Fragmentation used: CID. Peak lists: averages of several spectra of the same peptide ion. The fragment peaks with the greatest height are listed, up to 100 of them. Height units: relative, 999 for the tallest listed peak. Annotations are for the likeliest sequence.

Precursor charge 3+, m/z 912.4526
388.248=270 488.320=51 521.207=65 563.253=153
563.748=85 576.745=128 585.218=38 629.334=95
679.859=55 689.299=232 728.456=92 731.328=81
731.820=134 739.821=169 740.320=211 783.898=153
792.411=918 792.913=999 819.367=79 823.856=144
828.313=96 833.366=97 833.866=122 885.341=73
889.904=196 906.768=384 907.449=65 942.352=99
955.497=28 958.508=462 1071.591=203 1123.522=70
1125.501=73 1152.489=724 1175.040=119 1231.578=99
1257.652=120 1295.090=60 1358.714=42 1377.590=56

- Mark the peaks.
  388.248: y3, 576.745: b11^2, 585.218: b5, 629.334: y10^2, 679.859: y11^2, 689.299: b13^2, 728.456: y6, 739.821: b14^2, 740.320: b14^2 iso1, 783.898: y13-NH3^2, 792.411: y13^2, 792.913: y13^2 iso1, 823.856: b15-H2O^2, 828.313: b7, 885.341: b8, 906.768: precursor-NH3^3, 942.352: b9, 958.508: y8, 1071.591: y9, 1152.489: b11, 1257.652: y10, 1295.090: b23^2, 1358.714: y11, 1377.590: b13

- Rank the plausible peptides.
  MANMHGWGGPLPQTWLDDQLVLQK, probability 99%

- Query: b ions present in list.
  b5, b7, b8, b9, b11, b13, b14 and b23.

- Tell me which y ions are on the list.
  y3, y6, y8, y9, y10, y11 and y13.

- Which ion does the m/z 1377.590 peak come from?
  Peak m/z 1377.590 -> b13: the first 13 residues (MANMHGWGGPLPQ), charge 1+.